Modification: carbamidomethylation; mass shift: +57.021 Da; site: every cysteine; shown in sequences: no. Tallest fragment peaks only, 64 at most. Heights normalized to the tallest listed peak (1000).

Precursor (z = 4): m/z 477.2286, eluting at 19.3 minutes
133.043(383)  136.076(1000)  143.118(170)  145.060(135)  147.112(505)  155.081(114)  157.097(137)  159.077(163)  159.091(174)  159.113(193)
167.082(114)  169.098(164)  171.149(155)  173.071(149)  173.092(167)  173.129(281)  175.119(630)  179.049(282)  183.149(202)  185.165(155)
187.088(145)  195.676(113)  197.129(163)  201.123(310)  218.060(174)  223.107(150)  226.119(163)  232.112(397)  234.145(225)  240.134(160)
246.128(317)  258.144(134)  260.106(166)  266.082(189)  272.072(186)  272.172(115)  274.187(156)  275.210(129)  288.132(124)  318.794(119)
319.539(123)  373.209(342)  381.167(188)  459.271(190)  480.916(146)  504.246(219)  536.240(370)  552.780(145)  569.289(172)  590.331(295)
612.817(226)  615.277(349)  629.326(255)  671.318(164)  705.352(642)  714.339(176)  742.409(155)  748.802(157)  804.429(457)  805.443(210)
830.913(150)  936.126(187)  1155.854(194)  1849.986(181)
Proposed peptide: GEKGDQVECVVDETGRK
Est. probability: 0.90
Chemical formula: C76H128N24O31S | Theoretical neutral mass: 1904.8898 Da | Mass error: -2.4 ppm | Intensity explained: 20% | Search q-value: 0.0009 | From protein: Myosin heavy chain (RRG08_049307, A0AAE1E8I6) | Protein positions: 56-72 | Organism: Elysia crispata | Stretches of unproven order: G1-Q6, E8-V10, E13-R16
Marked peaks: immonium C(cam) 133.043, y1+ 147.112, a2+ 159.077, y5+ 590.331, b6+ 615.277, y6+ 705.352, b7+ 714.339, y7+ 804.429

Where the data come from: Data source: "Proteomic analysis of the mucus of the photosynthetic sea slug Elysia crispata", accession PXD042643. Origin (species): Elysia crispata. Sample details: material: mucus; time: adult. The enzyme used for digestion was trypsin. How were the spectra acquired? On Q Exactive, using HCD.